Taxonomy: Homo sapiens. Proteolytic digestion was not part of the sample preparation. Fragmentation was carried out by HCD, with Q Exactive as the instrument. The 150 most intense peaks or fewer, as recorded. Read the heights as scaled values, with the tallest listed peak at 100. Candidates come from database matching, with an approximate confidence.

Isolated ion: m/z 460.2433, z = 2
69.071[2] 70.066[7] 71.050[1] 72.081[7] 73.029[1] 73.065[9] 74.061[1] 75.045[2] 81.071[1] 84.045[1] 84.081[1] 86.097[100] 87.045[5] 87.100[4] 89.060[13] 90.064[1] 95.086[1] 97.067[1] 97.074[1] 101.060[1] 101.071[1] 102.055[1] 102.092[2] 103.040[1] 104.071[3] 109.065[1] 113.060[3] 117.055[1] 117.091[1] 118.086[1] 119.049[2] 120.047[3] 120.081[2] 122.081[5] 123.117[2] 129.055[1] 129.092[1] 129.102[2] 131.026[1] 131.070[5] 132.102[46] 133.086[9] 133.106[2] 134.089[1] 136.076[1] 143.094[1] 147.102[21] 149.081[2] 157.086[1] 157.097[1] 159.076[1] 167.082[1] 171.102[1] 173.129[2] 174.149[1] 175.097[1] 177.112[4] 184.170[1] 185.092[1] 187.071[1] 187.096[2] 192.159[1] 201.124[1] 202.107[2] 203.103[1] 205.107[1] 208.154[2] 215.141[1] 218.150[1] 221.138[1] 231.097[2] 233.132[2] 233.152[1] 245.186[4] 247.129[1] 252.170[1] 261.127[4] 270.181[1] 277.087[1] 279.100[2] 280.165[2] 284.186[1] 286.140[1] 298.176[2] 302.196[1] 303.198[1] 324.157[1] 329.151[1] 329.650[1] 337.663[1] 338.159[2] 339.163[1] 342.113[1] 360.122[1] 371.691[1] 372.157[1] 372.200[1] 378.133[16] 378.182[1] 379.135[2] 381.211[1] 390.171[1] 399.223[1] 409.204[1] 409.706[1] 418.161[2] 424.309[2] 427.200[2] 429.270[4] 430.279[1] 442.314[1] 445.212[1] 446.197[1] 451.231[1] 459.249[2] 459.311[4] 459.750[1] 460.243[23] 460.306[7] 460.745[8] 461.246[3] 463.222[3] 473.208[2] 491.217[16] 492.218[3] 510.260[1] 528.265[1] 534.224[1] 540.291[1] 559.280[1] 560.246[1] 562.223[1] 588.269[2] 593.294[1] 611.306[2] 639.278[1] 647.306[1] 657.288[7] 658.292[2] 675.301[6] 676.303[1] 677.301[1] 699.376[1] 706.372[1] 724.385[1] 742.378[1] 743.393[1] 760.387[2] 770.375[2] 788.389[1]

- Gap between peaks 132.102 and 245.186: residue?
  Spacing 113.084 -> leucine or isoleucine (L/I), residue mass 113.084.

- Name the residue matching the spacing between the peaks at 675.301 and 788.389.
  The distance between the peaks is 113.088, which fits the residue mass of leucine or isoleucine (L/I), 113.084.

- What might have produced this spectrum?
  TEM(ox)LPSIL
Chance of being right: 99%
Alternative assignments: n/a

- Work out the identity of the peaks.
  * 70.066 = immonium P
* 74.061 = a1
* 84.045 = immonium E-H2O
* 86.097 = immonium L/I
* 87.100 = immonium L/I iso1
* 102.055 = immonium E
* 132.102 = y1
* 133.106 = y1 iso1
* 157.097 = internal-PS-CO
* 167.082 = internal-PS-H2O
* 173.129 = internal-SI-CO
* 185.092 = internal-PS
* 201.124 = internal-SI
* 203.103 = a2
* 231.097 = b2
* 233.132 = internal-M(ox)L-CO
* 245.186 = y2
* 261.127 = internal-M(ox)L
* 277.087 = internal-EM(ox)
* 280.165 = internal-LPS-H2O
* 298.176 = internal-LPS
* 360.122 = b3-H2O
* 372.157 = internal-EM(ox)L-H2O
* 378.133 = b3
* 379.135 = b3 iso1
* 390.171 = internal-EM(ox)L
* 429.270 = y4
* 445.212 = internal-M(ox)LPS
* 460.243 = parent²⁺
* 460.745 = parent²⁺ iso1
* 461.246 = parent²⁺ iso2
* 463.222 = a4
* 473.208 = b4-H2O
* 491.217 = b4
* 492.218 = b4 iso1
* 588.269 = b5
* 611.306 = b6-CH4SO
* 647.306 = a6
* 657.288 = b6-H2O
* 658.292 = b6-H2O iso1
* 675.301 = b6
* 676.303 = b6 iso1
* 677.301 = b6 iso2
* 724.385 = b7-CH4SO
* 760.387 = a7
* 770.375 = b7-H2O
* 788.389 = b7